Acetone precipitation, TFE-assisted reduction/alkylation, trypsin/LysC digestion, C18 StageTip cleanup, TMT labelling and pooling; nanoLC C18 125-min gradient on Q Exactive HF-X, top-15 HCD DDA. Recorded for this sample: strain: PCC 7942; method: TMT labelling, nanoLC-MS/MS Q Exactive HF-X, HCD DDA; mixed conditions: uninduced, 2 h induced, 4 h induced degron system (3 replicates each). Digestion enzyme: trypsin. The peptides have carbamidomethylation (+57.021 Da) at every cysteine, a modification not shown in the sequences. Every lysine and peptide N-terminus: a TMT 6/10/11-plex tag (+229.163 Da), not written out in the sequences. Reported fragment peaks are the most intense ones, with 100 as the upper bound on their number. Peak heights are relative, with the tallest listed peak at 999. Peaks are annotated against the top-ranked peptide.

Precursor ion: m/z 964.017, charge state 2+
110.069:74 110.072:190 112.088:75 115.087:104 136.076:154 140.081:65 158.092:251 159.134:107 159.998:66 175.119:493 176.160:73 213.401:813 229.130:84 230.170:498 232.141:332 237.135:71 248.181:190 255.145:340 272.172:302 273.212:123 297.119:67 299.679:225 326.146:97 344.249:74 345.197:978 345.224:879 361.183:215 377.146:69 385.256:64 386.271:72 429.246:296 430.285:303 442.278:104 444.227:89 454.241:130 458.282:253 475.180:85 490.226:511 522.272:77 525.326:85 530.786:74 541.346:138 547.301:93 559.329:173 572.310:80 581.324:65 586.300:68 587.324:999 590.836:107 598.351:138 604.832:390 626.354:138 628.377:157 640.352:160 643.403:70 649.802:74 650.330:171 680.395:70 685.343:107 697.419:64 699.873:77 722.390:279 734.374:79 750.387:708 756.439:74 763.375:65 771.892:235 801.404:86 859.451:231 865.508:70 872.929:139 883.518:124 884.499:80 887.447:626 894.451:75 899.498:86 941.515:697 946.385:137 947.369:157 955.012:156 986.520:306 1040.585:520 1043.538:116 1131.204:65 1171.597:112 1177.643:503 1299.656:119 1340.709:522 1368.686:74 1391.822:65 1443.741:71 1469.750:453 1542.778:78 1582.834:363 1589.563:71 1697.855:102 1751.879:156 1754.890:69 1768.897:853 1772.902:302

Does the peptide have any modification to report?
No modifications to list.

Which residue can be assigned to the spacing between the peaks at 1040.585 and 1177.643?
The residue matching the gap of 137.058 is histidine (H), residue mass 137.059.

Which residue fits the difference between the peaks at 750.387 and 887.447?
For a gap of 137.060, the match is histidine (H), with residue mass 137.059.

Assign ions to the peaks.
y1 = 175.12 | y2 = 272.17 | y3 = 385.26 | y4 = 442.28 | y5 = 541.35 | y6 = 628.38 | y7 = 756.44 | y8 = 884.50 | y9 = 941.52 | y10 = 1040.59 | y11 = 1177.64 | y12 = 1340.71 | y13 = 1469.75 | y14 = 1582.83 | b1 = 345.20 | b2 = 458.28 | b3 = 587.32 | b4 = 750.39 | b5 = 887.45 | b6 = 986.52 | b7 = 1043.54 | b7²⁺ = 522.27 | b8 = 1171.60 | b8²⁺ = 586.30 | b9 = 1299.66 | b9²⁺ = 650.33 | b12 = 1542.78 | b12²⁺ = 771.89 | y1-NH3 = 158.09 | y2-NH3 = 255.15 | b10-H2O = 1368.69 | b11-H2O²⁺ = 734.37 | b12-NH3²⁺ = 763.38 | a2 = 430.29 | a3 = 559.33 | a4 = 722.39 | a5 = 859.45 | p-H2O²⁺ = 955.01 | int. HV = 237.14 | H immonium = 110.07 | R-NH3 immonium = 112.09 | Y immonium = 136.08 | whole tag = 230.17

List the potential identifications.
* DIEYHVGQQSVGLPR [99%]